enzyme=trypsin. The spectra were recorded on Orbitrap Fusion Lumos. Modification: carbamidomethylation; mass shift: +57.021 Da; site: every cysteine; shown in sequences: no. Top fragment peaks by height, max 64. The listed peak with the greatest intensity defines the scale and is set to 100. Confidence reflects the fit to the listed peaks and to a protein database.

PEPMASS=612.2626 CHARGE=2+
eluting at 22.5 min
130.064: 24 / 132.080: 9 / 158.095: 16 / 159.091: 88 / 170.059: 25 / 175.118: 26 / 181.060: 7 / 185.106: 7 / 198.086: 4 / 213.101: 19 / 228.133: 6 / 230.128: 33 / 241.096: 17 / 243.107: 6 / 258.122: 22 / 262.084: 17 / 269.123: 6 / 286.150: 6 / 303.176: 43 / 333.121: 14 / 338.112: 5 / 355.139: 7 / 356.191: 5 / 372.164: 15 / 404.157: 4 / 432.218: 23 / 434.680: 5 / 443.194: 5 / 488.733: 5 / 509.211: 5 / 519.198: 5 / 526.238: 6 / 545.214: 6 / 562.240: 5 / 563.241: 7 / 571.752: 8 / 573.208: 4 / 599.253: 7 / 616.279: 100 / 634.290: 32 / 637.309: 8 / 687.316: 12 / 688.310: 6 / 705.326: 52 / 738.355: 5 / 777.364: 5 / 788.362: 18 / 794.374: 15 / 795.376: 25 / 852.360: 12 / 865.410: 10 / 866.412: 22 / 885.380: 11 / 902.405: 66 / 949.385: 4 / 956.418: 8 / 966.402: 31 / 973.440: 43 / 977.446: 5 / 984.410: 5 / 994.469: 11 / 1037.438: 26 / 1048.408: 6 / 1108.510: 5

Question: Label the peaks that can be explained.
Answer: y1 +R at 175.118, y2 +Q at 303.176, y3 +E at 432.218, y4 +W(+15.99) at 634.290, y5 +A at 705.326, y6 +M(+15.99) at 852.360, y7 +N at 966.402, y8 +A at 1037.438, b2 +WA at 258.122, b3 +N at 372.164, b4 +M(+15.99) at 519.198, y2-17 at 286.150, y4-18 at 616.279, y5-18 at 687.316, y6-64 at 788.362, y7-64 at 902.405, y7-17 at 949.385, y8-64 at 973.440, b3-17 at 355.139, b5-64 at 526.238, b5-17 at 573.208, a2 at 230.128, internal NM(+15.99) at 262.084, internal ANM(+15.99) at 333.121, internal ANM(+15.99)A at 404.157, Imm-W at 159.091

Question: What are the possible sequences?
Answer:
* WANM(+15.99)AW(+15.99)EQR: strong, 90%

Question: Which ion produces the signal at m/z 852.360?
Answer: The identity of the m/z 852.360 peak is y6: the last 6 residues (MAWEQR), charge 1+.

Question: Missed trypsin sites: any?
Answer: None present.

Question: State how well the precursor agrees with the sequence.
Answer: The computed m/z is 612.2667; the error is therefore -6.8 ppm.

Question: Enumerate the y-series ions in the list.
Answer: y1, y2, y3, y4, y5, y6, y7 and y8.